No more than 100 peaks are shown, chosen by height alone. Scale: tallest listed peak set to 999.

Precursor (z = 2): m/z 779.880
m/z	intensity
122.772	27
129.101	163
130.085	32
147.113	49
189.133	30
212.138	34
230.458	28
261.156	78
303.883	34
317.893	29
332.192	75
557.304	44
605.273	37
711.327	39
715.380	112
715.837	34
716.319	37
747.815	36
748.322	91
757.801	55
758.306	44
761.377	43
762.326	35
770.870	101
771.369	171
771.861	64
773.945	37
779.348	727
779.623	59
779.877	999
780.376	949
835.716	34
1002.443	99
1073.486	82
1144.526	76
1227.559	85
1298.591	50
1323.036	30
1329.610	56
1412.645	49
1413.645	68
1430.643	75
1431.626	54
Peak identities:
129.101,y1-H2O
130.085,y1-NH3
147.113,y1
212.138,b2-H2O
261.156,y2
332.192,y3
557.304,b6
605.273,b12-H2O²⁺
711.327,y6
715.837,y14²⁺
770.870,parent-H2O²⁺
771.369,parent-NH3²⁺
779.877,parent²⁺
780.376,parent²⁺+i
1002.443,y9
1073.486,y10
1144.526,y11
1227.559,b12
1298.591,b13
1329.610,y13
1412.645,b14
1413.645,y14-NH3
1430.643,y14
Hits: {"KTGQAAGFSYTDANK": 0.99}
Molecular formula: C67H103N19O24
Calculated mass: 1557.7423 Da
Measured neutral mass: 1557.745 Da
Stretches of unproven order: G3-Q4, G7-S9, Y10-D12

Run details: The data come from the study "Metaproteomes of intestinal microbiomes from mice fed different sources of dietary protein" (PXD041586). Sample details: strain: C57BL/6J; material: feces; treatment: 20% casein protein diet. Protease used: trypsin. MS/MS on Q Exactive HF, fragmentation by HCD.